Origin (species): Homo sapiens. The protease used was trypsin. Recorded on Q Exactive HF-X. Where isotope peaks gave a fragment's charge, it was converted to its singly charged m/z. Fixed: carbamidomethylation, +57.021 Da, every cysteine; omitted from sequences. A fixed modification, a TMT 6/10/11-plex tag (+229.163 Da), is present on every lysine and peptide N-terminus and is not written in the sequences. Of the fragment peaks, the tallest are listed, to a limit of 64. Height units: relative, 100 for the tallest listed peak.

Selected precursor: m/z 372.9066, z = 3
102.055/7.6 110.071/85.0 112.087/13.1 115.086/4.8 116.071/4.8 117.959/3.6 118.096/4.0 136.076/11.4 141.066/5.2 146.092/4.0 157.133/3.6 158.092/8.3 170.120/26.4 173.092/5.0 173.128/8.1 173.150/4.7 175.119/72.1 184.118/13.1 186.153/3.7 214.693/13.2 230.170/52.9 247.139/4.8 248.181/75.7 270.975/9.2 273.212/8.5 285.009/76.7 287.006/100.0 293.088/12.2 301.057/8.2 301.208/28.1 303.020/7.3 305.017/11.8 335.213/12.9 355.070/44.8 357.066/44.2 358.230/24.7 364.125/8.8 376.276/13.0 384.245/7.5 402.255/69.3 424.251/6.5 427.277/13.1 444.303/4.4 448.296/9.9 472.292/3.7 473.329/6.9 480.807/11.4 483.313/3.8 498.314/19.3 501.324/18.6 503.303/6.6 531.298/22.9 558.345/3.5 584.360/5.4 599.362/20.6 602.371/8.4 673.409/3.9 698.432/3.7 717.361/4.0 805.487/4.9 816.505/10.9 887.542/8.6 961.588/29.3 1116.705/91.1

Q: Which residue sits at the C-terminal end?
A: Arginine, symbol R.

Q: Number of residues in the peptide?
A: Length: 8 residues.

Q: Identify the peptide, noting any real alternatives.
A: ATVTALRR
Match probability: 99%

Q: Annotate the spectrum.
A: 1116.705 is precursor, 175.119 is y1, 402.255 is b2, 230.170 is cleaved tag, 301.208 is b1, 358.230 is y6(2+), 599.362 is y5-NH3, 498.314 is y4-NH3, 501.324 is b3, 112.087 is imm R-NH3, 427.277 is y3-NH3, 816.505 is y7, 273.212 is a1, 602.371 is b4, 158.092 is y1-NH3, 384.245 is b2-H2O, 473.329 is a3, 584.360 is b4-H2O, 444.303 is y3, 673.409 is b5, 483.313 is b3-H2O, 698.432 is y6-NH3

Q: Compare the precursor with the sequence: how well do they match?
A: With a calculated m/z of 372.9065, the error comes to +0.2 ppm.

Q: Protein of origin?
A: Fructose-bisphosphate aldolase C (ALDOC, P09972), residues 252 to 259; the same sequence is also encoded elsewhere (other genes: 1).